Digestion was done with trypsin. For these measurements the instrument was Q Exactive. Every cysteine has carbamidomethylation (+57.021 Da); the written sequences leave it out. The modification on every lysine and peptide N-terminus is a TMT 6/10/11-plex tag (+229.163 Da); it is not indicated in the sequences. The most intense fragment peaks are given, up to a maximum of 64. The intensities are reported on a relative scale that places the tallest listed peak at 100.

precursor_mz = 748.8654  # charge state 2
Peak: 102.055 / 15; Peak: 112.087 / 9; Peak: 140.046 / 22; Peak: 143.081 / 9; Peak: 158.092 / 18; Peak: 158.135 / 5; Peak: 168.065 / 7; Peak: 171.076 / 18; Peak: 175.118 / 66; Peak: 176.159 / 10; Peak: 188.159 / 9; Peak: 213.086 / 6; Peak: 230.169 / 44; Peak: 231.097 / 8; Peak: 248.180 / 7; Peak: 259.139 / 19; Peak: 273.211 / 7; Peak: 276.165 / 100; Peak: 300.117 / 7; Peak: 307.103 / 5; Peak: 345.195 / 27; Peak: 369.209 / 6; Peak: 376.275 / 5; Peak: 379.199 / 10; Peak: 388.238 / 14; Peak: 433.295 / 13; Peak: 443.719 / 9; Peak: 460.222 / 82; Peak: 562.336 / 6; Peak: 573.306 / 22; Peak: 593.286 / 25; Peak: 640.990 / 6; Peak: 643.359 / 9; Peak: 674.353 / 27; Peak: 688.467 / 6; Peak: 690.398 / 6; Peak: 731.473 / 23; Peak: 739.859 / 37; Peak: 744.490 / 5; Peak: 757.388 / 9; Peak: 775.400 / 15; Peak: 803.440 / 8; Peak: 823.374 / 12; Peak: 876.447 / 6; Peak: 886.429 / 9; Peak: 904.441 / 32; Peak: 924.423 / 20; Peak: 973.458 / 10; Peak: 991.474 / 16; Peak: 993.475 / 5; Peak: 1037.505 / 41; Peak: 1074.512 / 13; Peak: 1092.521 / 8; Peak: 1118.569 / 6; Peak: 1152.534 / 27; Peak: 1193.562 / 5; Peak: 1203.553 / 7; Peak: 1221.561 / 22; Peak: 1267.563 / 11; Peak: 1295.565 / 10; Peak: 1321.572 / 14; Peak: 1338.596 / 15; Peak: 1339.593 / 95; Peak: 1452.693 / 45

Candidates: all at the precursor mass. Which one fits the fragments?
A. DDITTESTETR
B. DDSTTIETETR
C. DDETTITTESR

Option A, DDITTESTETR.

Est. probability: 0.99
Peak identities:
175.118,y(1)+
276.165,y(2)+
593.286,y(5)+
823.374,y(7)+
924.423,y(8)+
1037.505,y(9)+
1152.534,y(10)+
345.195,b(1)+
460.222,b(2)+
573.306,b(3)+
674.353,b(4)+
775.400,b(5)+
904.441,b(6)+
991.474,b(7)+
1092.521,b(8)+
1221.561,b(9)+
158.092,y(1)-NH3+
259.139,y(2)-NH3+
757.388,b(5)-H2O+
886.429,b(6)-H2O+
973.458,b(7)-H2O+
1074.512,b(8)-H2O+
1203.553,b(9)-H2O+
876.447,a(6)+
1193.562,a(9)+
739.859,parent-H2O++
213.086,TE-H2O internal
231.097,TE internal
102.055,immonium E
112.087,immonium R-NH3
230.169,tag ion